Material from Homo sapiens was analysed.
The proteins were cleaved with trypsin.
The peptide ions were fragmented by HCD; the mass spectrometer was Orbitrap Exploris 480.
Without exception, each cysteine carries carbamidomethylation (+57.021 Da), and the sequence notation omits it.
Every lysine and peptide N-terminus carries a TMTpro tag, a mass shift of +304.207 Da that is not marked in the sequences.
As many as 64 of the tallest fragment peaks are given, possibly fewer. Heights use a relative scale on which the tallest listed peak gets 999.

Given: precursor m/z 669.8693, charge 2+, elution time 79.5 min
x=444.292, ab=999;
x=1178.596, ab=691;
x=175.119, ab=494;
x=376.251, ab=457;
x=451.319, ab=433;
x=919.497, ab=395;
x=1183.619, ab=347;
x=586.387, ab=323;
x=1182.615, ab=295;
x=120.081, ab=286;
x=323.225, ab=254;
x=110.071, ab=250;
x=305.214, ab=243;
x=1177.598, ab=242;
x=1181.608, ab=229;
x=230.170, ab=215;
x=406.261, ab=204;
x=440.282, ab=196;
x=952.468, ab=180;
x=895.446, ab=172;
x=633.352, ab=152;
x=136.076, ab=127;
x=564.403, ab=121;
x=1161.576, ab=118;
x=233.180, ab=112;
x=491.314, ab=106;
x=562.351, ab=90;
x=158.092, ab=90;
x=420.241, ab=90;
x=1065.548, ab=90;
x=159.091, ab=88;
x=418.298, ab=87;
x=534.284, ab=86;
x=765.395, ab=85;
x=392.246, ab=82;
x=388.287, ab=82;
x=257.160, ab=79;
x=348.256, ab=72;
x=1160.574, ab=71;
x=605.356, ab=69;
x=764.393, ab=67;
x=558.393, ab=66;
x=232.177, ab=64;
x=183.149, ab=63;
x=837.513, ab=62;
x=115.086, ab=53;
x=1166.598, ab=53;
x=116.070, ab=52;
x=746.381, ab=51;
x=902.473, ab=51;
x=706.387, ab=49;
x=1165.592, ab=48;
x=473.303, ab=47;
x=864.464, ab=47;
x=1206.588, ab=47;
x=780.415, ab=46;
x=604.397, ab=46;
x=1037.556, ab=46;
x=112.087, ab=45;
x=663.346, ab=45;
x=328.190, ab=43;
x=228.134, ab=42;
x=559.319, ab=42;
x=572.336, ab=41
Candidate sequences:
1) DNVFDGLVR - 99%
Mods: only the fixed ones
Precursor mass error: -1.8 ppm
Observed mass: 1337.724 Da
Order not fixed by the main ion series: none
Assignments: immonium R-NH3 (112.087); immonium F (120.081); y1-NH3+ (158.092); y1+ (175.119); y2-NH3+ (257.160); intact tag (305.214); a1+ (392.246); b1+ (420.241); y4+ (444.292); b2+ (534.284); y5+ (559.319); a3+ (605.356); b3+ (633.352); y6+ (706.387); b4+ (780.415); b5+ (895.446); y8-NH3+ (902.473); y8+ (919.497); b6+ (952.468); a7+ (1037.556); b7+ (1065.548)